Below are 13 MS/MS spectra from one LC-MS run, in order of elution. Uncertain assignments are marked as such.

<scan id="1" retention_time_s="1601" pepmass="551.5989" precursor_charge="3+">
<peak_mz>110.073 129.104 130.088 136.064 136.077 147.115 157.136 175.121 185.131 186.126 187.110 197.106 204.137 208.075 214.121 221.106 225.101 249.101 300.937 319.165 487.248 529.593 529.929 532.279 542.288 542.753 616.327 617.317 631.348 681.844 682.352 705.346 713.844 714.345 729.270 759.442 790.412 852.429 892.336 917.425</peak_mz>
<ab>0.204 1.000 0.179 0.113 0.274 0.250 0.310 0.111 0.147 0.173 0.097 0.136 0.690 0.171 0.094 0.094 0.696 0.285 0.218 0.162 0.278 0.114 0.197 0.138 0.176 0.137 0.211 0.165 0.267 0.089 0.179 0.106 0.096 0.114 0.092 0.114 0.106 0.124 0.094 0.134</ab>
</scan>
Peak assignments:
147.115	y1 +K
204.137	y2 +G
319.165	y3 +D
532.279	y5 +NV
631.348	y6 +V
759.442	y7 +K
713.844	y13^2
225.101	b2 +SH
729.270	b7
892.336	b8 +Y
129.104	y1-H2O
130.088	y1-NH3
186.126	y2-H2O
187.110	y2-NH3
681.844	y13-CH4SO^2
197.106	a2
529.593	prec-CH4SO^3
214.121	internal VN
110.073	imm(H)
136.077	imm(Y)
529.929	prec-CH4SO^3+i
714.345	y13^2+i
Putative peptide: SHM[+15.9949]GDANYKVNVDGK at M+2 (prob. 0.99)

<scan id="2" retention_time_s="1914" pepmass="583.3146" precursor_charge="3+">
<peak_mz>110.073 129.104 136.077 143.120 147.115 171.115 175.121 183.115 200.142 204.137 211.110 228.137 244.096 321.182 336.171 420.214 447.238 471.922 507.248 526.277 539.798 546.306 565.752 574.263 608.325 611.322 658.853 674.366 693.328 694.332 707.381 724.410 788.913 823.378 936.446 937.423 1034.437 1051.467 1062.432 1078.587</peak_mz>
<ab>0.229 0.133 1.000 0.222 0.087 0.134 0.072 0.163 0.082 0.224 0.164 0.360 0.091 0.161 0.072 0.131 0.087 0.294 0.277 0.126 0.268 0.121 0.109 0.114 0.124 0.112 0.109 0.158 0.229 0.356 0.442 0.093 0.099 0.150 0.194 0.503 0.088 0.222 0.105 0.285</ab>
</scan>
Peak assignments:
175.121	y1 +R
447.238	y4 +SGQ
546.306	y5 +V
674.366	y6 +Q
1078.587	y10
539.798	y10^2
608.325	y11^2 +H
658.853	y12^2 +T
707.381	y13^2 +P
471.922	y13^3
788.913	y14^2 +Y
526.277	y14^3
171.115	b2 +GL
143.120	a2
200.142	internal VQ-CO
228.137	internal VQ
336.171	internal PTH
110.073	imm(H)
136.077	imm(Y)
Putative peptide: GLYPTHPAHVQVSGQR at M+1 (prob. 0.99)
Protein: Methionyl-tRNA formyltransferase (fmt, A0AB35FYJ5)

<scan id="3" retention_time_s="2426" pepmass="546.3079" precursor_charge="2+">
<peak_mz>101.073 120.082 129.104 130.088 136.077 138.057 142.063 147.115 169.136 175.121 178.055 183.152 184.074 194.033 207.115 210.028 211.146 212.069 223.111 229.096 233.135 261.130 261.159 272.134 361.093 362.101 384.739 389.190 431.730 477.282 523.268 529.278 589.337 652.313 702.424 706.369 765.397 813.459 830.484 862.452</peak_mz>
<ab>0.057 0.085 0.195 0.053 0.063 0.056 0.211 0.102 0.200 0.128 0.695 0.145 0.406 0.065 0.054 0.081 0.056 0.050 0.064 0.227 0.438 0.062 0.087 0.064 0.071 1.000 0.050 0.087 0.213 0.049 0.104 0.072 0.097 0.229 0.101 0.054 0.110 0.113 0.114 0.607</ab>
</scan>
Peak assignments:
147.115	y1 +K
261.159	y2 +N
589.337	y5 +TNL
702.424	y6 +L
830.484	y7 +Q
261.130	b2 +M[+15.9949]I
389.190	b3 +Q
129.104	y1-H2O
130.088	y1-NH3
813.459	y7-NH3
233.135	a2
101.073	imm(Q)
Putative peptide: M[+15.9949]IQLTNLNK at M+1 (prob. 0.99)

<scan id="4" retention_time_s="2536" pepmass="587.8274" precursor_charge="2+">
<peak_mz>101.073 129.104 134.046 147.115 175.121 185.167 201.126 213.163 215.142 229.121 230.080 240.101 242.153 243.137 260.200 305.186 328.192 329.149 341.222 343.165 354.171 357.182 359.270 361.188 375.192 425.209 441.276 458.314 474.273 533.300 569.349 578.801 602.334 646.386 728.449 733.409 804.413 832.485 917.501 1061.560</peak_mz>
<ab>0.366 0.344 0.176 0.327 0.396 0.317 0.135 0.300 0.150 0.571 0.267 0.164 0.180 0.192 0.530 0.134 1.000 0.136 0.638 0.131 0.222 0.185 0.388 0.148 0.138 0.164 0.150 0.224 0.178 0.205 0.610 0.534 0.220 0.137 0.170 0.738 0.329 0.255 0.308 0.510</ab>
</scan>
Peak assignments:
147.115	y1 +K
305.186	y3 +SA
533.300	y5 +ID
646.386	y6 +I
832.485	y8 +VS
1061.560	y10 +N[+0.9840]N
229.121	b2 +IN[+0.9840]
343.165	b3 +N
129.104	y1-H2O
425.209	b4-NH3
201.126	a2
329.149	internal N[+0.9840]NV
Putative peptide: IN[+0.9840]NVSIIDSAK (prob. 0.99)

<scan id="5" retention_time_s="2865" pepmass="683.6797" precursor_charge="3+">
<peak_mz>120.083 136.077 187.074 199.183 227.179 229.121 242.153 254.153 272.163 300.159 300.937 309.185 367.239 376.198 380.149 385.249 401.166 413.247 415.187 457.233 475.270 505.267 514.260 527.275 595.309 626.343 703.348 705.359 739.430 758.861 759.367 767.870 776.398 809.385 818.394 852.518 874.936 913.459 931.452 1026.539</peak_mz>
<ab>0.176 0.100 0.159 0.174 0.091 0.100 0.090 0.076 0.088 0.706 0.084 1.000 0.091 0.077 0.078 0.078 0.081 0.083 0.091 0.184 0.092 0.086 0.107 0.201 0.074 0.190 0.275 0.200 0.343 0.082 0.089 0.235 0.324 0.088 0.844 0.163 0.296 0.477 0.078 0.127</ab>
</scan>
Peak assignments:
376.198	y3 +SNR
475.270	y4 +V
705.359	y6 +TE
776.398	y7 +A
913.459	y8 +H
457.233	y8^2
1026.539	y9 +I
595.309	y10^2 +Y
703.348	y12^2 +SE
767.870	y13^2 +E
818.394	y14^2 +T
874.936	y15^2 +L
187.074	b2 +AD
300.159	b3 +L
413.247	b4 +L
759.367	y7-NH3
505.267	y9-NH3^2
758.861	y13-H2O^2
809.385	y14-H2O^2
272.163	a3
385.249	a4
199.183	internal LL-CO
227.179	internal LL
229.121	internal DL
380.149	internal SEY
136.077	imm(Y)
Putative peptide: ADLLTESEYIHATEVSNR at M+1 (prob. 0.99)
Protein: Small ribosomal subunit biogenesis GTPase RsgA (rsgA, A0AB35FYI9)

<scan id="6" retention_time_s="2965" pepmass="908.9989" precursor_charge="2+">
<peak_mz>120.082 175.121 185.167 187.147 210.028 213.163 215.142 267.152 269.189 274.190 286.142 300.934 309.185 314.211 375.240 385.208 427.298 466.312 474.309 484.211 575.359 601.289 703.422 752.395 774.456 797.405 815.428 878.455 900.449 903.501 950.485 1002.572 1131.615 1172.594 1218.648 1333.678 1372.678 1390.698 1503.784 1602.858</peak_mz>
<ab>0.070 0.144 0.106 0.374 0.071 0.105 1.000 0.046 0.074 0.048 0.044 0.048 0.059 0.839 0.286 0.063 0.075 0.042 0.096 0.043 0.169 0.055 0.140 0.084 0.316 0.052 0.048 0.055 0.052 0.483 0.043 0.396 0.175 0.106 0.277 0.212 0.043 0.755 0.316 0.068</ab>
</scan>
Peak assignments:
175.121	y1 +R
274.190	y2 +V
375.240	y3 +T
474.309	y4 +V
575.359	y5 +T
703.422	y6 +Q
774.456	y7 +A
903.501	y8 +E
1002.572	y9 +V
1131.615	y10 +E
1218.648	y11 +S
1333.678	y12 +D
1390.698	y13 +G
1503.784	y14 +L
752.395	y14^2
1602.858	y15 +V
215.142	b2 +TL
314.211	b3 +V
427.298	b4 +L
815.428	b8
1372.678	y13-H2O
466.312	b5-H2O
187.147	a2
185.167	internal LV-CO
213.163	internal LV
286.142	internal LGD
Putative peptide: TLVLGDSEVEAQTVTVR (prob. 0.99)
Protein: Threonine--tRNA ligase (thrS, A0AB35FYD6)

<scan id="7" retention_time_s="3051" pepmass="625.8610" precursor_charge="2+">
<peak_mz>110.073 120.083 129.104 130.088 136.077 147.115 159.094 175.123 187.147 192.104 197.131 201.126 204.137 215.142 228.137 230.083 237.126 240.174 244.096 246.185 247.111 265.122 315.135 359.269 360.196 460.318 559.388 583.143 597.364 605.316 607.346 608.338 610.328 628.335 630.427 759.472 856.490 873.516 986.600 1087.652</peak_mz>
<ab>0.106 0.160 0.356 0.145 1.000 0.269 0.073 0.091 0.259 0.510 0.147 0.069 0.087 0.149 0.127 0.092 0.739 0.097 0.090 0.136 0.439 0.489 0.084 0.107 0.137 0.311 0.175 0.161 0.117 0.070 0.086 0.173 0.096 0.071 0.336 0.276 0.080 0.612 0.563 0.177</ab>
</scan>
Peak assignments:
147.115	y1 +K
246.185	y2 +V
359.269	y3 +L
460.318	y4 +T
559.388	y5 +V
630.427	y6 +A
759.472	y7 +E
873.516	y8 +N
986.600	y9 +L
1087.652	y10 +T
265.122	b2 +YT
129.104	y1-H2O
130.088	y1-NH3
856.490	y8-NH3
247.111	b2-H2O
360.196	b3-H2O
237.126	a2
187.147	internal TL-CO
197.131	internal TL-H2O
201.126	internal VT
215.142	internal TL
228.137	internal LN
244.096	internal NE
315.135	internal NEA
136.077	imm(Y)
Putative peptide: YTLNEAVTLVK (prob. 0.99)
Protein: Large ribosomal subunit protein uL1 (rplA, A0AB35G256)

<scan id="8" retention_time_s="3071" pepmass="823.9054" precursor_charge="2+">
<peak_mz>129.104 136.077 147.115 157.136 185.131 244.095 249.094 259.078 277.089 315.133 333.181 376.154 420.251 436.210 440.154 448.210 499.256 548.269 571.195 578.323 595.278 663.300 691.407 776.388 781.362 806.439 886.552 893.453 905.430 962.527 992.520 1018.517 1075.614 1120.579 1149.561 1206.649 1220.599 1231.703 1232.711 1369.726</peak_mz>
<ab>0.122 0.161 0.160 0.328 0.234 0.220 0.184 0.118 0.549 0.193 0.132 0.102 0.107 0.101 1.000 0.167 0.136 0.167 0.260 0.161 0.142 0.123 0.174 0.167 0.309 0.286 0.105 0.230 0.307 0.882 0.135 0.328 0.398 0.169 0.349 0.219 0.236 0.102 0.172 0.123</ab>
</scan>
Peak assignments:
147.115	y1 +K
420.251	y4 +TAT
578.323	y6 +GT
691.407	y7 +L
806.439	y8 +D
962.527	y10 +GV
1075.614	y11 +I
1206.649	y12 +M
1369.726	y13 +Y
277.089	b2 +M[+15.9949]E
440.154	b3 +Y
571.195	b4 +M
129.104	y1-H2O
259.078	b2-H2O
376.154	b3-CH4SO
249.094	a2
136.077	imm(Y)
Putative peptide: M[+15.9949]EYMIGVDLGTTATK at M+1 (prob. 0.99)

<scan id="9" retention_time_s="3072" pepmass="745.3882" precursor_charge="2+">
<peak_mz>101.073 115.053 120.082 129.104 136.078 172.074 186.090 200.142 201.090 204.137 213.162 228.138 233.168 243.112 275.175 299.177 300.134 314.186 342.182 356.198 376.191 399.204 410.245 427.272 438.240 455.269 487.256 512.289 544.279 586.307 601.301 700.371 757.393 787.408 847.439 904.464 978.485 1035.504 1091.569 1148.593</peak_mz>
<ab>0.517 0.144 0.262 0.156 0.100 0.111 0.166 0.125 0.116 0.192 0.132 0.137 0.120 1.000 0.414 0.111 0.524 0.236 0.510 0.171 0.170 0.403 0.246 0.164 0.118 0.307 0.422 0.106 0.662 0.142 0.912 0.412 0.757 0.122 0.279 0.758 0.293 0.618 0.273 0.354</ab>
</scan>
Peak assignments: no assignments
Putative peptide: not identified

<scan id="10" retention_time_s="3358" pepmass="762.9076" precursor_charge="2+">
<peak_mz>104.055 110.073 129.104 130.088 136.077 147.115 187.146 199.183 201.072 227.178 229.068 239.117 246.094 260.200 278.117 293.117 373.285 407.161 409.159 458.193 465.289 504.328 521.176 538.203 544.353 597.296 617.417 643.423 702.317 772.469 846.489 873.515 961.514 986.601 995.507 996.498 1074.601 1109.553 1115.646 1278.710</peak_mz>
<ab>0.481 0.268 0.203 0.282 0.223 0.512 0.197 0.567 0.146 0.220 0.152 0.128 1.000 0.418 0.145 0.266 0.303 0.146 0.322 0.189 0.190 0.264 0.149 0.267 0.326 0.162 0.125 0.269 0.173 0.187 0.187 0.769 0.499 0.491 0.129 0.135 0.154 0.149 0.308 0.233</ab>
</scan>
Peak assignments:
147.115	y1 +K
260.200	y2 +L
373.285	y3 +I
544.353	y5 +GN
643.423	y6 +V
772.469	y7 +E
873.515	y8 +T
986.601	y9 +I
1115.646	y10 +E
1278.710	y11 +Y
246.094	b2 +MN
409.159	b3 +Y
538.203	b4 +E
129.104	y1-H2O
130.088	y1-NH3
229.068	b2-NH3
521.176	b4-NH3
199.183	internal IL-CO
227.178	internal IL
278.117	internal NY
293.117	internal YE
407.161	internal NYE
104.055	imm(M)
136.077	imm(Y)
Putative peptide: MNYEITEVGNILK at M+1 (prob. 0.99)
Protein: UDP-N-acetylmuramoyl-tripeptide--D-alanyl-D-alanine ligase (murF, A0AB35FXB3)

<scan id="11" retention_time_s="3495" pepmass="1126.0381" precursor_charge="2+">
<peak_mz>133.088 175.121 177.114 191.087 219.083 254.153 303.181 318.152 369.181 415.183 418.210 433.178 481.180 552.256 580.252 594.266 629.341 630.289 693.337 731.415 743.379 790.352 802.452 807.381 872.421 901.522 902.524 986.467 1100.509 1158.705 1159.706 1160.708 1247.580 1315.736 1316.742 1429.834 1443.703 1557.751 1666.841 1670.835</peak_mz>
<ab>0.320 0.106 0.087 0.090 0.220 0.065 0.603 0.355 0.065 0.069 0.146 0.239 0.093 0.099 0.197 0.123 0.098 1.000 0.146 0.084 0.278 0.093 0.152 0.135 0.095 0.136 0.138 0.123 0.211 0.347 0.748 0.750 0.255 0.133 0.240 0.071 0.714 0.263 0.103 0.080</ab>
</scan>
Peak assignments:
175.121	y1 +R
303.181	y2 +Q
418.210	y3 +D
630.289	y5 +PD
743.379	y6 +L
872.421	y7 +E
986.467	y8 +N
1100.509	y9 +N
1247.580	y10 +F
1443.703	y12 +PV
1557.751	y13 +N
1670.835	y14 +L
219.083	b2 +M[+15.9949]A
318.152	b3 +V
433.178	b4 +D
580.252	b5 +F
693.337	b6 +L
807.381	b7 +N
254.153	b3-CH4SO
369.181	b4-CH4SO
629.341	b6-CH4SO
790.352	b7-NH3
191.087	a2
552.256	a5
Putative peptide: M[+15.9949]AVDFLNPVFNNELPDDQR at M+1 (prob. 0.99)
Protein: Glucose-6-phosphate isomerase (pgi, A0AB35FY63)

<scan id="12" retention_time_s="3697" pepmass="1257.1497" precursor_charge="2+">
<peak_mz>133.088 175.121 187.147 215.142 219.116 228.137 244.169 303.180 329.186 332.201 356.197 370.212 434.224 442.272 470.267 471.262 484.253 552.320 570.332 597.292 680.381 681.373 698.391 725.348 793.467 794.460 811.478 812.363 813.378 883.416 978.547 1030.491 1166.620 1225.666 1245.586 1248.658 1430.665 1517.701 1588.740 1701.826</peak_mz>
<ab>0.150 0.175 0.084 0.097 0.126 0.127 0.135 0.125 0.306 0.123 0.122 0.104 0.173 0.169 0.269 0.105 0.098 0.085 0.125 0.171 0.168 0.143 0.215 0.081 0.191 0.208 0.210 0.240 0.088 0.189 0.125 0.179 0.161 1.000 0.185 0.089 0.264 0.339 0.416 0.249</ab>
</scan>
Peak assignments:
175.121	y1 +R
303.180	y2 +Q
434.224	y3 +M
597.292	y4 +Y
725.348	y5 +Q
883.416	y7 +AS
1030.491	y8 +F
1245.586	y10 +SQ
1430.665	y12 +GQ
1517.701	y13 +S
1588.740	y14 +A
1701.826	y15 +I
215.142	b2 +TI
329.186	b3 +N
442.272	b4 +L
570.332	b5 +Q
698.391	b6 +Q
811.478	b7 +I
552.320	b5-H2O
680.381	b6-H2O
793.467	b7-H2O
187.147	a2
219.116	internal FA
228.137	internal IN
356.197	internal NLQ
370.212	internal LQQ
Putative peptide: TINLQQIIASGQSQFASQYMQR at M+1 (prob. 0.99)

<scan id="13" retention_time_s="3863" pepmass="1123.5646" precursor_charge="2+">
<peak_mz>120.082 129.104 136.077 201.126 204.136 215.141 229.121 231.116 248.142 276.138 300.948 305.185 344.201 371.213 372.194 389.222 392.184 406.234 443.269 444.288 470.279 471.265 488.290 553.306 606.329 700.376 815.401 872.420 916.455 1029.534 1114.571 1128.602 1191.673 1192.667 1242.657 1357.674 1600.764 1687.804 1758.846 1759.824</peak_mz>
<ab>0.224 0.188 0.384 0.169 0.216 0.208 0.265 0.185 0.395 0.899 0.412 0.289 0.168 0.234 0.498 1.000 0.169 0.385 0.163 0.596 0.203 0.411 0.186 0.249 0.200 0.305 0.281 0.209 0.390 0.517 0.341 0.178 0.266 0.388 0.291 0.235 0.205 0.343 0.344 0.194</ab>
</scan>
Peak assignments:
204.136	y2 +GK
305.185	y3 +T
406.234	y4 +T
553.306	y5 +F
700.376	y6 +F
815.401	y7 +D
916.455	y8 +T
1029.534	y9 +L
1128.602	y10 +V
1242.657	y11 +N
1357.674	y12 +N[+0.9840]
1600.764	y14 +NE
1687.804	y15 +S
1758.846	y16 +A
276.138	b2 +QF
389.222	b3 +I
488.290	b4 +V
129.104	y1-H2O
371.213	b3-H2O
372.194	b3-NH3
470.279	b4-H2O
471.265	b4-NH3
872.420	b8-NH3
248.142	a2
1114.571	prec-H2O^2
215.141	internal LT
120.082	imm(F)
Putative peptide: QFIVASNEN[+0.9840]NVLTDFFTTGK (prob. 0.85); QFIVASNENN[+0.9840]VLTDFFTTGK (prob. 0.10)

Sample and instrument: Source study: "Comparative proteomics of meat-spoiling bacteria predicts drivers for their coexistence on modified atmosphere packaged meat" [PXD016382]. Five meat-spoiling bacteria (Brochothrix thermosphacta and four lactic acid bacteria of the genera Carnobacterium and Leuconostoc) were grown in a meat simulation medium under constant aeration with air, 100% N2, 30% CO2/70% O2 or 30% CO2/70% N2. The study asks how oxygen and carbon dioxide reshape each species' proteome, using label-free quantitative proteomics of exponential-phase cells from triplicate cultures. The proteins had been digested by trypsin. Note that the data were acquired on Q Exactive HF-X with HCD fragmentation.